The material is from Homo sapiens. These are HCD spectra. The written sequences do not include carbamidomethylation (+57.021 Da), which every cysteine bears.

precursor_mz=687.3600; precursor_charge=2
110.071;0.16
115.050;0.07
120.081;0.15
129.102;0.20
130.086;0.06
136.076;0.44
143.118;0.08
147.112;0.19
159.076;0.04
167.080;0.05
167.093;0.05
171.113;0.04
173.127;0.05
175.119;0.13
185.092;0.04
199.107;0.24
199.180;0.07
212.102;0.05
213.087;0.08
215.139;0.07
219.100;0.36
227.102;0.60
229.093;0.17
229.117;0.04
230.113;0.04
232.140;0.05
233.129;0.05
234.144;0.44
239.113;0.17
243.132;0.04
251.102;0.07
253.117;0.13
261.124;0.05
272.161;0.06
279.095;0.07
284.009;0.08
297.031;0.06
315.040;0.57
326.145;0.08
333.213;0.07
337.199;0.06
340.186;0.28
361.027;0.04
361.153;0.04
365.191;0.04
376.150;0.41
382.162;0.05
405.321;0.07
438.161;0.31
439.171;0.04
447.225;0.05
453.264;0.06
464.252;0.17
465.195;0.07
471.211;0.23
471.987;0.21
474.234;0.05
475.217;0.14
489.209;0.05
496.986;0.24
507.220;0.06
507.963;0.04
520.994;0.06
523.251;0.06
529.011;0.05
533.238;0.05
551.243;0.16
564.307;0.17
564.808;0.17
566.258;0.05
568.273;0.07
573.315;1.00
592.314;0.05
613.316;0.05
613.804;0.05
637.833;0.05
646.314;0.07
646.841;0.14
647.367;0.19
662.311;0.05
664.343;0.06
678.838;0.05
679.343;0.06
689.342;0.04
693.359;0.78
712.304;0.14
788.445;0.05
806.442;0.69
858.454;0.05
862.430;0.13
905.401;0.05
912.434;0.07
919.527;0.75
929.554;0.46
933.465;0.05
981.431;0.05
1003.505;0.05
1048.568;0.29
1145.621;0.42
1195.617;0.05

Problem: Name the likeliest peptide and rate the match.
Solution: GGNPELLTQMVSK 99%

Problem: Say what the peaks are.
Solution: 115.050 is b2, 129.102 is y1-H2O, 130.086 is y1-NH3, 147.112 is y1, 199.107 is int PE-CO, 212.102 is int NP, 215.139 is int LT, 227.102 is int PE, 229.093 is b3, 230.113 is int TQ, 234.144 is y2, 243.132 is int EL, 326.145 is b4, 333.213 is y3, 340.186 is int PEL, 361.153 is int TQM, 438.161 is b5-NH3, 447.225 is y4-NH3, 464.252 is y4, 474.234 is int LTQM, 551.243 is b6-NH3, 564.307 is y10-H2O^2, 564.808 is y10-H2O^2 13C, 568.273 is b6, 573.315 is y10^2, 592.314 is y5, 678.838 is prec-NH3^2, 679.343 is prec-NH3^2 13C, 693.359 is y6, 806.442 is y7, 919.527 is y8, 1048.568 is y9, 1145.621 is y10